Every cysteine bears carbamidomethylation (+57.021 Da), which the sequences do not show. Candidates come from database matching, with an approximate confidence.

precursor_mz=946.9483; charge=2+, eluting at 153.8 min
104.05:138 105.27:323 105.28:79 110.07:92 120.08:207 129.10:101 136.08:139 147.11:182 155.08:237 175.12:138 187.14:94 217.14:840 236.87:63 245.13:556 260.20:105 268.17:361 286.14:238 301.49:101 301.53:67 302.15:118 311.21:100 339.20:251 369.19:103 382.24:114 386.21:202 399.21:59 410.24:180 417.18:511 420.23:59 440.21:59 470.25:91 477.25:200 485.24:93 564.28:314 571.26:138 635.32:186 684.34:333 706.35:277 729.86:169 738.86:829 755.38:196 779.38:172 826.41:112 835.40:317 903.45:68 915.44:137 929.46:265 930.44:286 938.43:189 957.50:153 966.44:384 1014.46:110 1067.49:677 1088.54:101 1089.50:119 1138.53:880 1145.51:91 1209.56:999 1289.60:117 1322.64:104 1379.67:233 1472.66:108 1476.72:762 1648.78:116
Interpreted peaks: y1+ +K = 147.11, y2+ +I = 260.20, y3+ +C = 420.23, y4+ +G = 477.25, y5+ +S = 564.28, y6+ +A = 635.32, y7+ +A = 706.35, y8+ +E = 835.40, y9+ +M = 966.44, y10+ +T = 1067.49, y11+ +A = 1138.53, y12+ +A = 1209.56, y13+ +L = 1322.64, y14+ +G = 1379.67, y15+ +P = 1476.72, y15++ = 738.86, y17+ +GD = 1648.78, b2+ +ML = 245.13, b3+ +G = 302.15, b4+ +D = 417.18, b6+ +PG = 571.26, b7+ +L = 684.34, b8+ +A = 755.38, b9+ +A = 826.41, y1-H2O+ = 129.10, y15-H2O++ = 729.86, a2+ = 217.14, prec-NH3++ = 938.43, internal PG = 155.08, internal PGL = 268.17, internal PGLA = 339.20, internal PGLAA = 410.24, imm M = 104.05
Likeliest peptide: MLGDPGLAATMEAASGCIK, 99%
PTMs: only the fixed ones
Formula: C78H133N21O27S3
Error: -1.1 ppm
Matched intensity: 73%
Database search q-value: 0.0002
Precursor neutral mass: 1891.882 Da
Order taken from the database: M1-L2

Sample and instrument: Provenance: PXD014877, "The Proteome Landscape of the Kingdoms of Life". Sample details: organism: Gallus gallus; fraction: high-pH fraction 7. Proteins were cut into peptides with trypsin. Precursors were fragmented using HCD; instrument: Q Exactive.